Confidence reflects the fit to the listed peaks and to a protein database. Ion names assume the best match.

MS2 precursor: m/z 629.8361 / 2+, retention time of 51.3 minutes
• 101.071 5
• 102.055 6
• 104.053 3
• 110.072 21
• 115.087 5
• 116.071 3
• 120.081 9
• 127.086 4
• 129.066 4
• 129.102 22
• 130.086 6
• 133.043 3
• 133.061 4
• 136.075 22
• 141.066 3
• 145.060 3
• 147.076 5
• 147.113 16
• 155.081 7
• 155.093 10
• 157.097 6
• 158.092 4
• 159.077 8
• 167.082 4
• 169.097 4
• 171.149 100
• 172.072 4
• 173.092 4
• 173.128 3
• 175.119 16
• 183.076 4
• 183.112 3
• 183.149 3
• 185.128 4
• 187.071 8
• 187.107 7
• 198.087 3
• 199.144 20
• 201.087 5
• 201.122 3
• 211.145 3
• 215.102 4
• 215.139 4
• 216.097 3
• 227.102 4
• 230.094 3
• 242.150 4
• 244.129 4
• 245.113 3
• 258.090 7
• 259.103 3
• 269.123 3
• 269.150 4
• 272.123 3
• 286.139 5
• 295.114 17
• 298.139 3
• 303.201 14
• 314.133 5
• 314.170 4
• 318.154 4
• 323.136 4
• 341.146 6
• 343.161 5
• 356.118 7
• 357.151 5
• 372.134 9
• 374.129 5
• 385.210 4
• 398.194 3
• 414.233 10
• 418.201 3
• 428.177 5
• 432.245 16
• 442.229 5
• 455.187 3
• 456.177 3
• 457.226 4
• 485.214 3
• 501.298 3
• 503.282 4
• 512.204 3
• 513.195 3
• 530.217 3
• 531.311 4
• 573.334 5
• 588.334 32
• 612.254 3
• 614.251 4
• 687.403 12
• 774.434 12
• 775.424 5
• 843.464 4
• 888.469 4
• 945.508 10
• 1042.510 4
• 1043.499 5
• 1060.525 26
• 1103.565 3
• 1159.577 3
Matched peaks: {"147.11": "y1 +K", "303.20": "y3 +GV", "432.25": "y4 +E", "531.31": "y5 +V", "588.33": "y6 +G", "687.40": "y7 +V", "774.43": "y8 +S", "888.47": "y9 +N", "945.51": "y10 +G", "1060.53": "y11 +D", "199.14": "b2 +VV", "314.17": "b3 +D", "129.10": "y1-H2O", "130.09": "y1-NH3", "414.23": "y4-H2O", "1042.51": "y11-H2O", "1043.50": "y11-NH3", "171.15": "a2", "157.10": "internal VG", "159.08": "internal EG-CO", "169.10": "internal SV-H2O", "172.07": "internal GN", "187.07": "internal EG", "187.11": "internal SV", "215.10": "internal VD", "244.13": "internal SVG", "259.10": "internal GNS", "272.12": "internal VDG", "286.14": "internal GVE", "343.16": "internal GVEG", "374.13": "internal DGNS", "385.21": "internal VGVE", "102.06": "imm(E)"}
Rank 1: VVDGNSVGVEGVK
Confidence: almost certain, 99%
Runners-up: none
Mods: none; Precursor error: +0.9 ppm; Matched intensity: 53%; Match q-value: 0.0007

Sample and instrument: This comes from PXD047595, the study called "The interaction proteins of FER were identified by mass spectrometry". The specimen is from Arabidopsis thaliana. The protein sample was treated with trypsin for digestion. Instrument used: Q Exactive Plus. Fragmentation used: HCD.